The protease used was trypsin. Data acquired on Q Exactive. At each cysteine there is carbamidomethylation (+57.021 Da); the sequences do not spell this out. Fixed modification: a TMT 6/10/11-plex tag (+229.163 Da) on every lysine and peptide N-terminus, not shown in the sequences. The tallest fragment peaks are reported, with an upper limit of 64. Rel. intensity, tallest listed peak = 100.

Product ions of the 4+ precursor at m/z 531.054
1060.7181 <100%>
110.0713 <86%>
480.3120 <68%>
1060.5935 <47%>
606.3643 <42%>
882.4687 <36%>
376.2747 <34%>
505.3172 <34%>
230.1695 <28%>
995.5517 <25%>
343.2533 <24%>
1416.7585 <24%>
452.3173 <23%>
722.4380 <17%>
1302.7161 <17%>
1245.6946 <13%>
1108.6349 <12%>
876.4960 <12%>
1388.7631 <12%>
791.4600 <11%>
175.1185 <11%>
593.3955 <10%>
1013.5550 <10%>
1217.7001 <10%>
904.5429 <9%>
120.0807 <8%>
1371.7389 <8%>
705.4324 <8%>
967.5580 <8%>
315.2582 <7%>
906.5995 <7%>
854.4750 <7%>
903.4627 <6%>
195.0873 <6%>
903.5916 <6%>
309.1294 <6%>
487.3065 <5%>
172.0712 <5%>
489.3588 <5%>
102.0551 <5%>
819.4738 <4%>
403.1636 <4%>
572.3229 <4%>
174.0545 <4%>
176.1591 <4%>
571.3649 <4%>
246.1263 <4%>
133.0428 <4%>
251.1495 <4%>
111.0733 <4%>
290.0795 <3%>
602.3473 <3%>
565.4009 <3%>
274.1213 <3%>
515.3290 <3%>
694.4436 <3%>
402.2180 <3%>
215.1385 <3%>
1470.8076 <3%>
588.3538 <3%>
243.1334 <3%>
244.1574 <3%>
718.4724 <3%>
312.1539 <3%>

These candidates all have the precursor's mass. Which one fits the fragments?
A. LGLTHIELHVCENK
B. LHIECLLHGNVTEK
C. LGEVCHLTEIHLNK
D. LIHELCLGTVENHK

The answer is LHIECLLHGNVTEK, option B. Matched b and y ion counts: 2 for A, 17 for B, 2 for C and 7 for D.

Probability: 0.99
Interpreted peaks: 102.0551 -> E immonium, 110.0713 -> H immonium, 111.0733 -> H immonium+i, 133.0428 -> C(cam) immonium, 172.0712 -> int. GN, 195.0873 -> int. HG, 215.1385 -> int. IE-28, 230.1695 -> cleaved tag, 243.1334 -> int. IE, 244.1574 -> y(2)-18^2, 246.1263 -> int. CL-28, 251.1495 -> int. HI, 274.1213 -> int. CL, 290.0795 -> int. EC, 309.1294 -> int. HGN, 315.2582 -> a(1), 343.2533 -> b(1), 376.2747 -> y(1), 403.1636 -> int. IEC, 452.3173 -> a(2), 480.3120 -> b(2), 487.3065 -> y(2)-18, 505.3172 -> y(2), 565.4009 -> a(3), 588.3538 -> y(3)-18, 593.3955 -> b(3), 606.3643 -> y(3), 694.4436 -> a(4), 705.4324 -> y(4), 722.4380 -> b(4), 819.4738 -> y(5), 854.4750 -> a(5), 876.4960 -> y(6), 882.4687 -> b(5), 967.5580 -> a(6), 995.5517 -> b(6), 1013.5550 -> y(7), 1108.6349 -> b(7), 1217.7001 -> a(8), 1245.6946 -> b(8), 1302.7161 -> b(9), 1388.7631 -> a(10), 1416.7585 -> b(10)